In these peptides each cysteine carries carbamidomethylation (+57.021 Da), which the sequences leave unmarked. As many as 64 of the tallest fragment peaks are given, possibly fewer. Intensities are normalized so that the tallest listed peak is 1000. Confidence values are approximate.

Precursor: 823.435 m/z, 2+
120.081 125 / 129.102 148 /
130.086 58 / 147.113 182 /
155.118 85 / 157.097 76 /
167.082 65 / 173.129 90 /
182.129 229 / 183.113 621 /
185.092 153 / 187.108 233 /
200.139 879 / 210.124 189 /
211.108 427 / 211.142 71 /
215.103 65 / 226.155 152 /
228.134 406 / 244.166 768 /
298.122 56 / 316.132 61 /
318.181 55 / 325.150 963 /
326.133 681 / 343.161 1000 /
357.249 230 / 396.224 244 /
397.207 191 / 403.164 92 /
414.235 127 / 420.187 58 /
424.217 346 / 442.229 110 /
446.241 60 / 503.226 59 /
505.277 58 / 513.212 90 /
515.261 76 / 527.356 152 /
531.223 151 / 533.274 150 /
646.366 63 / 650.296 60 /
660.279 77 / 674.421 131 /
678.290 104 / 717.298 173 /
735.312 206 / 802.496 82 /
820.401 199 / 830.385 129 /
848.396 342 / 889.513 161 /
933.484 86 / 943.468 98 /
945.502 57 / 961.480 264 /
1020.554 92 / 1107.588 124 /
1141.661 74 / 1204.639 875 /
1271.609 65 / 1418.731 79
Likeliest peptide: QVDVPSMSGAFGILPK, 0.99
Modifications: none
Molecular formula: C74H120N18O22S
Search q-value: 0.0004
Source protein: F-ATPase delta subunit (LOC118265206, A0A2H1VA11)
Residues: 49-64
Organism: Spodoptera frugiperda
Ions assigned: 120.081 Imm-F, 129.102 y1-H2O, 130.086 y1-NH3, 147.113 y1, 157.097 PS-CO internal, 167.082 PS-H2O internal, 185.092 PS internal, 187.108 VD-CO internal, 200.139 a2, 210.124 b2-H2O, 211.108 b2-NH3, 211.142 LP internal, 215.103 VD internal, 226.155 y2-H2O, 228.134 b2, 244.166 y2, 298.122 PSM-H2O internal, 316.132 PSM internal, 318.181 FGI internal, 325.150 b3-H2O, 326.133 b3-NH3, 343.161 b3, 357.249 y3, 403.164 PSMS internal, 414.235 a4, 424.217 b4-H2O, 442.229 b4, 527.356 y5, 531.223 PSMSGA internal, 674.421 y6, 889.513 y9, 1020.554 y10, 1107.588 y11, 1204.639 y12, 1271.609 b13-H2O, 1418.731 y14

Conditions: The study's record names Spodoptera frugiperda and Trichoplusia ni. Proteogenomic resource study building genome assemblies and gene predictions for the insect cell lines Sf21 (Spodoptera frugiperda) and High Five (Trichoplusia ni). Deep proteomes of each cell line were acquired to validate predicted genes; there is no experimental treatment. Sample details: strain: Sf21; material: cells; extract: tryptic peptides, high pH reversed-phase prefractionated; method: MaxQuant Andromeda peak list, HCD FTMS. Cleaved with trypsin. Note that fragments of known charge are reported as if singly charged.